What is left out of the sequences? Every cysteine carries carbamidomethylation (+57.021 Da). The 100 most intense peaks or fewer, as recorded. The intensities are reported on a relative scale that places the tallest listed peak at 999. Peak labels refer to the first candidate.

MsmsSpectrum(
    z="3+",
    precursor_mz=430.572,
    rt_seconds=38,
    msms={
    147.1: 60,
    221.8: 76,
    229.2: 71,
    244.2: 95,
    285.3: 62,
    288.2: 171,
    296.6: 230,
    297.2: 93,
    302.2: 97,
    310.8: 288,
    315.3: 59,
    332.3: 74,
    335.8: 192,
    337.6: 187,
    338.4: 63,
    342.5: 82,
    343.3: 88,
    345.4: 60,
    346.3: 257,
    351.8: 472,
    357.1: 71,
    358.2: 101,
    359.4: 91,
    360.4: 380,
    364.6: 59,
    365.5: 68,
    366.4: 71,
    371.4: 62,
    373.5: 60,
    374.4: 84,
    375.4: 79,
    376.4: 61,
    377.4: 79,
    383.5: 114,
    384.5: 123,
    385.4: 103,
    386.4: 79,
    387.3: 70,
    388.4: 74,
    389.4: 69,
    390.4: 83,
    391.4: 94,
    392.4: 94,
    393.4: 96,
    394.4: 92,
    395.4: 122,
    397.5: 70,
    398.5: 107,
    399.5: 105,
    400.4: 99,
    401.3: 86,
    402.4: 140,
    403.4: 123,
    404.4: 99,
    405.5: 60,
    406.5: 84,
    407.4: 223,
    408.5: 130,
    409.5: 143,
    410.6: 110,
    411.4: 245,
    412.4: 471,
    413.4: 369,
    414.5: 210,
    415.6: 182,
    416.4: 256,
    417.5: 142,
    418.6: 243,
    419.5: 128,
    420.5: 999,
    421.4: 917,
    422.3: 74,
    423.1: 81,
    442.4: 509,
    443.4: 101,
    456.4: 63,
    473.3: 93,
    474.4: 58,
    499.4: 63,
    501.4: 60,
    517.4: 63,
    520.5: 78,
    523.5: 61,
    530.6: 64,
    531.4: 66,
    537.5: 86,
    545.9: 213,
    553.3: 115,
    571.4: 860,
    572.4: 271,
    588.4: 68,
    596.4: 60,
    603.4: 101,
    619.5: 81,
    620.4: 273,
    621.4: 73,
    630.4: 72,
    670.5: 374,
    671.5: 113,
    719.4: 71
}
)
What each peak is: y1 147.1 | b5^2 310.8 | y6^2 335.8 | b6^2 360.4 | y7^2 409.5 | y4 442.4 | y4+i 443.4 | y5 571.4 | b5 620.4 | b5+i 621.4 | y6 670.5 | y6+i 671.5 | b6 719.4
Ranked matches:
#1 TKDQFVEPVVK | 99%
Modified residues: none
Calculated mass: 1288.7027 Da
Backbone bonds with an ion: 5 of 10
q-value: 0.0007
Residues the ladder does not order: T1-Q4, P8-V10

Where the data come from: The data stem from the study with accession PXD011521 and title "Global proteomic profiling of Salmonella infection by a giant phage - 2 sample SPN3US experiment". The study profiles the proteome of Salmonella enterica serovar Typhimurium cells infected with the giant phage SPN3US. It compares them with an uninfected culture at 20 minutes post infection. Each sample's gel lane was cut into six slices that were analysed separately. Peptides were generated by digestion with trypsin. What were the spectra measured on? LTQ Orbitrap Velos. Fragment tolerance: 0.5 m/z.